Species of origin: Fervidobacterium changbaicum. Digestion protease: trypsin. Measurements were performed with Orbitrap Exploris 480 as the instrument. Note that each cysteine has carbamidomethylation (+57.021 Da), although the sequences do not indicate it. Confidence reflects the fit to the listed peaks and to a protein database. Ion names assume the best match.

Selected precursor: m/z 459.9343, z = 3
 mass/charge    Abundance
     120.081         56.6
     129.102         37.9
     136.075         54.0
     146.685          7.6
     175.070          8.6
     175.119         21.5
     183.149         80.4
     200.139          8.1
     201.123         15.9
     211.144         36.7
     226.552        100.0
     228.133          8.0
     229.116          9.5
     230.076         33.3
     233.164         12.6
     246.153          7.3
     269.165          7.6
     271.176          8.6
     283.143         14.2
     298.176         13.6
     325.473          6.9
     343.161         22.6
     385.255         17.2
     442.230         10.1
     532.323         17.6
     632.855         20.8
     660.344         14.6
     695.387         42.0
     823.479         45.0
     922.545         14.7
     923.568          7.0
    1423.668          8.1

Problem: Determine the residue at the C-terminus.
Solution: It is arginine (R).

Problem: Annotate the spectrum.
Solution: {"F immonium": 120.08, "Y immonium": 136.08, "y1": 175.12, "PI-CO internal": 183.15, "NL-CO internal": 200.14, "a2": 201.12, "PI internal": 211.14, "NL internal": 228.13, "b2": 229.12, "DN internal": 230.08, "y2-NH3": 271.18, "b3": 343.16, "y3": 385.26, "DNLV internal": 442.23, "y4": 532.32, "y10²⁺": 632.86, "y5": 695.39, "y6": 823.48, "y7": 922.55}

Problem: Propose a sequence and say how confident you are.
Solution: IDNLVKYFPIR - near certain, 99%